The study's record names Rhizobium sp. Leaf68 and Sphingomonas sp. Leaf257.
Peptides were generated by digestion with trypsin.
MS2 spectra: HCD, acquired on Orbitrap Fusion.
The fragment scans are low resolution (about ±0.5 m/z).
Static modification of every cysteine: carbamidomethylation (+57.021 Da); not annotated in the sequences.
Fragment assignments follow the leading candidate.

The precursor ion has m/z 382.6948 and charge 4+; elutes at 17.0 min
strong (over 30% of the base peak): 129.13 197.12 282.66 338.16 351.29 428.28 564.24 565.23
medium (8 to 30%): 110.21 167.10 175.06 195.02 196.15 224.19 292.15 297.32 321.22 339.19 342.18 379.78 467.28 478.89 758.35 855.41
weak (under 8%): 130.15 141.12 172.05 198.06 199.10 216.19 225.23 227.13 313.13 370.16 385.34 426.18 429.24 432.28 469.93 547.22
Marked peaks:
  175.06 y1
  338.16 y2
  467.28 y3
  564.24 y4
  282.66 y4 2+
  351.29 y5 2+
  758.35 y6
  379.78 y6 2+
  855.41 y7
  428.28 y7 2+
  478.89 y8 2+
  321.22 y2-NH3
  547.22 y4-NH3
  224.19 b2-H2O
  426.18 b4-H2O
  110.21 immonium H
  565.23 y4 13C
Ranked matches:
1. QLDSKTPGHPEYR [secure]
Monoisotopic mass: 1526.7478 Da; Precursor mass error: +1.5 ppm; Intensity explained: 60%; Cleavages seen: 8 of 12; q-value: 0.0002; Neutral mass: 1526.750 Da; Order not shown by the fragments: Q1-K5